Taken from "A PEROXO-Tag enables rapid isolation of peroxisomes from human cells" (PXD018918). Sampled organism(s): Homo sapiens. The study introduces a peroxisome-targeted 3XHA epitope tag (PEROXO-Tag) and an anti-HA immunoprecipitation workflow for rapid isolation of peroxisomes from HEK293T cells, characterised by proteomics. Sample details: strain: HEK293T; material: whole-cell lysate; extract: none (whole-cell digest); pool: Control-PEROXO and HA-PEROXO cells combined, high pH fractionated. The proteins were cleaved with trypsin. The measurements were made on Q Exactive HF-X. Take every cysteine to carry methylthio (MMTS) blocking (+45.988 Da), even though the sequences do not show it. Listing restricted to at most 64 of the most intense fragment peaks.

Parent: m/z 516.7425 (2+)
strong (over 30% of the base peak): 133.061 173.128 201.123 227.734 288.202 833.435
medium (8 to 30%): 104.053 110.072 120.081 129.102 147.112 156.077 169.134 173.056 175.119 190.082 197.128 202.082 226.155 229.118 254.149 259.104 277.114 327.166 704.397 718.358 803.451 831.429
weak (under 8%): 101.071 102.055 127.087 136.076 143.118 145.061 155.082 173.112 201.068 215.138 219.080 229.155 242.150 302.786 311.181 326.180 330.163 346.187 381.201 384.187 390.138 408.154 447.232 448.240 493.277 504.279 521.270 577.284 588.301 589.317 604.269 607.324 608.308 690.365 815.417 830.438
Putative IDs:
- SNGLGPVMSGN 99%
Bond coverage: 7 of 10 | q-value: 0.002 | Protein match: Bifunctional phosphoribosylaminoimidazole carboxylase/phosphoribosylaminoimidazole succinocarboxamide synthetase (PAICS, P22234) | Protein positions: 332-342 | Protein's organism: Homo sapiens | Order taken from the database: S1-N2, L4-G5, P6-V7
Fragment assignments: y1 = 133.061, b3 = 259.104, y2 = 190.082, y2-NH3 = 173.056, y3 = 277.114, imm M = 104.053, b2 = 202.082, internal GPV = 254.149, y4 = 408.154, b7-H2O = 607.324, b7-NH3 = 608.308, y6 = 604.269